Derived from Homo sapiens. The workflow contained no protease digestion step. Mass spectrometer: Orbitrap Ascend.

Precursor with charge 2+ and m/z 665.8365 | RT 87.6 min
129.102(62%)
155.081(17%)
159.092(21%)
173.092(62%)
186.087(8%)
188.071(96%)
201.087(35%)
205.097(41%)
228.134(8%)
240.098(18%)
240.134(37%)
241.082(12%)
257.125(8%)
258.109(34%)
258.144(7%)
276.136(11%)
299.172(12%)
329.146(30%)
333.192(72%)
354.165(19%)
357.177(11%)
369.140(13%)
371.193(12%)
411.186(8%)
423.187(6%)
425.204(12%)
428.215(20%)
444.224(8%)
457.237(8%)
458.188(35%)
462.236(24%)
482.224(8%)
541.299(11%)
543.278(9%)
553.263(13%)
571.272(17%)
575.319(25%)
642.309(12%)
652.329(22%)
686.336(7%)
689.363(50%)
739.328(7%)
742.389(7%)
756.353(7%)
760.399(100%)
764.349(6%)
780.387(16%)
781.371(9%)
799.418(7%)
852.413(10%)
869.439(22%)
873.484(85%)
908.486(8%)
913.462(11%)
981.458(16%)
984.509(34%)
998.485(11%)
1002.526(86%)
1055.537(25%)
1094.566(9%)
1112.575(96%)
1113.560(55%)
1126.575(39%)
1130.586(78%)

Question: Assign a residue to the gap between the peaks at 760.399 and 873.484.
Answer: gap=113.085; residue=leucine or isoleucine (L/I); residue mass=113.084

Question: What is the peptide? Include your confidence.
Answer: AEQELANLEKW (prob. 99%)

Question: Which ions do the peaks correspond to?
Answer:
ion	m/z
imm(W)	159.092
a2	173.092
int(AN)	186.087
b2	201.087
y1	205.097
int(NL)	228.134
int(EQ-H2O)	240.098
int(EK-H2O)	240.134
int(EQ)	258.109
int(EK)	258.144
int(LAN)	299.172
b3	329.146
y2	333.192
int(NLE)	357.177
int(QEL)	371.193
int(ELAN)	428.215
y3-H2O	444.224
b4	458.188
y3	462.236
a5	543.278
b5-H2O	553.263
b5	571.272
y4	575.319
b6	642.309
y5	689.363
b7-NH3	739.328
y6-H2O	742.389
b7	756.353
y6	760.399
b8-NH3	852.413
b8	869.439
y7	873.484
b9-NH3	981.458
y8-H2O	984.509
b9	998.485
y8	1002.526
y9-H2O	1112.575
y9-NH3	1113.560
b10	1126.575
y9	1130.586

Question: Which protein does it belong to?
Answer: Epithelial-stromal interaction protein 1 (EPSTI1, Q96J88), residues 84 to 94.

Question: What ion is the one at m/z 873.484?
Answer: Ion: y7. m/z: 873.484. Corresponds to the last 7 residues (LANLEKW), charge 1+.

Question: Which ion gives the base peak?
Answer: The peak at m/z 760.399 comes from y6, that is, the last 6 residues (ANLEKW), charge 1+.